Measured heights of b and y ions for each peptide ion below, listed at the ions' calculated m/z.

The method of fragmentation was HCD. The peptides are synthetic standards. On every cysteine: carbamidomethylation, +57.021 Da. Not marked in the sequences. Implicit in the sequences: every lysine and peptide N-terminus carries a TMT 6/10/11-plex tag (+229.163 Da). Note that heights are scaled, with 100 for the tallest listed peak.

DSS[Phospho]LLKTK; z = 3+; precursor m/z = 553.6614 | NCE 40
pic 345.197 intensité 100 b1
pic 376.276 intensité 73 y1
pic 417.794 intensité 62 y3^2
pic 432.229 intensité 33 b2
pic 474.336 intensité 55 y4^2
pic 477.323 intensité 79 y2
pic 530.878 intensité 88 y5^2
pic 591.830 intensité 8 b6^2
pic 834.581 intensité 9 y3
pic 947.665 intensité 5 y4
pic 1227.748 intensité 5 y6

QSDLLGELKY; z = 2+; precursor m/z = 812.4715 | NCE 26
pic 358.229 intensité 24 b1
pic 445.261 intensité 8 b2
pic 539.339 intensité 18 y2
pic 560.288 intensité 79 b3
pic 652.423 intensité 24 y3
pic 673.372 intensité 28 b4
pic 721.935 intensité 100 b9^2
pic 781.466 intensité 18 y4
pic 786.456 intensité 37 b5
pic 838.487 intensité 42 y5
pic 843.477 intensité 8 b6
pic 951.571 intensité 23 y6
pic 972.520 intensité 34 b7
pic 1064.655 intensité 73 y7
pic 1085.604 intensité 16 b8
pic 1179.682 intensité 7 y8
pic 1266.714 intensité 32 y9

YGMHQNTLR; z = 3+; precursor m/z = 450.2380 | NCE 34
pic 175.119 intensité 29 y1
pic 288.203 intensité 6 y2
pic 359.681 intensité 14 b4^2
pic 384.709 intensité 15 y6^2
pic 389.251 intensité 14 y3
pic 393.234 intensité 7 b1
pic 423.710 intensité 14 b5^2
pic 450.255 intensité 92 b2
pic 478.740 intensité 3 y8^2
pic 480.732 intensité 7 b6^2
pic 503.294 intensité 49 y4
pic 531.255 intensité 3 b7^2
pic 581.295 intensité 100 b3
pic 631.352 intensité 57 y5
pic 718.354 intensité 18 b4
pic 768.411 intensité 7 y6
pic 956.473 intensité 1 y8

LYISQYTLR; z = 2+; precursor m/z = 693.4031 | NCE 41
pic 175.119 intensité 100 y1
pic 288.203 intensité 16 y2
pic 343.254 intensité 79 b1
pic 389.251 intensité 7 y3
pic 506.318 intensité 87 b2
pic 552.314 intensité 10 y4
pic 619.402 intensité 51 b3
pic 680.373 intensité 6 y5
pic 706.434 intensité 39 b4
pic 767.405 intensité 22 y6
pic 834.492 intensité 45 b5
pic 880.489 intensité 19 y7
pic 997.556 intensité 11 b6
pic 1043.552 intensité 39 y8
pic 1098.603 intensité 6 b7

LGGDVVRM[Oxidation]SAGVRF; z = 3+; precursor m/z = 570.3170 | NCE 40
pic 166.086 intensité 4 y1
pic 322.187 intensité 1 y2
pic 343.254 intensité 5 b1
pic 400.276 intensité 2 b2
pic 457.297 intensité 3 b3
pic 463.785 intensité 27 b7^2
pic 478.277 intensité 4 y4
pic 549.314 intensité 100 y5
pic 569.313 intensité 3 y10^2
pic 572.324 intensité 56 b4
pic 636.346 intensité 9 y6
pic 644.848 intensité 3 b11^2
pic 671.393 intensité 30 b5
pic 694.382 intensité 1 b12^2
pic 770.461 intensité 6 b6

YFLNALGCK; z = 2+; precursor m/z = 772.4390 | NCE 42
pic 376.276 intensité 31 y1
pic 393.234 intensité 100 b1
pic 446.250 intensité 4 y6^2
pic 536.306 intensité 16 y2
pic 540.302 intensité 55 b2
pic 593.328 intensité 42 y3
pic 653.386 intensité 22 b3
pic 706.412 intensité 17 y4
pic 767.429 intensité 35 b4
pic 777.449 intensité 13 y5
pic 838.466 intensité 21 b5
pic 891.492 intensité 11 y6
pic 951.550 intensité 6 b6
pic 1004.576 intensité 6 y7
pic 1008.572 intensité 3 b7
pic 1151.644 intensité 5 y8